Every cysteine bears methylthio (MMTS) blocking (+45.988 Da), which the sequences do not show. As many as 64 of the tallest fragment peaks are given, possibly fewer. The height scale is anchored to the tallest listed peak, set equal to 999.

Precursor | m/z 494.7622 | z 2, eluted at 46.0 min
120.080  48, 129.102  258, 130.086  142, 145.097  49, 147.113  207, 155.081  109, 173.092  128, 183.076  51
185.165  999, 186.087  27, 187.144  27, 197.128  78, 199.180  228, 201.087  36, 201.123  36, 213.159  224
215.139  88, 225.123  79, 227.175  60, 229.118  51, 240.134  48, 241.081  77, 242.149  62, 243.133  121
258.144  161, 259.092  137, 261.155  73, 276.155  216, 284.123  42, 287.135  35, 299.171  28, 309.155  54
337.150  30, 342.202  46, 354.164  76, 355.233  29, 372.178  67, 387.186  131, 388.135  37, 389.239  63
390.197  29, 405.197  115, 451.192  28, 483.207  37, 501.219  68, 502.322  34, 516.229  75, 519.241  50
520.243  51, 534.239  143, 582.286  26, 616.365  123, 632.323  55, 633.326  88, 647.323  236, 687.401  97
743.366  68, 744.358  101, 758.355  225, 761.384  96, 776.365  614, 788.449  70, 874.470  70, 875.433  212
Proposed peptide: LVELEEEK
Assignment confidence: firm, 99%
Chemical formula: C43H73N9O17
Theoretical neutral mass: 987.5124 Da
Error: -2.6 ppm
Intensity explained: 68%
Neutral mass: 987.510 Da
Ions assigned:
- 129.102: y1-H2O+
- 130.086: y1-NH3+
- 147.113: y1+
- 185.165: a2+
- 201.123: int VE-CO
- 213.159: b2+
- 215.139: int EL-CO
- 225.123: int EL-H2O
- 229.118: int VE
- 241.081: int EE-H2O
- 243.133: int EL
- 258.144: y2-H2O+
- 259.092: int EE
- 276.155: y2+
- 342.202: b3+
- 354.164: int ELE-H2O
- 372.178: int ELE
- 387.186: y3-H2O+
- 388.135: int EEE
- 405.197: y3+
- 501.219: int ELEE
- 516.229: y4-H2O+
- 534.239: y4+
- 647.323: y5+
- 758.355: y6-H2O+
- 776.365: y6+
- 875.433: y7+

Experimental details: The analysed material came from Marchantia polymorpha. For digestion, trypsin was used. Acquisition details: instrument Orbitrap Exploris 480, fragmentation HCD.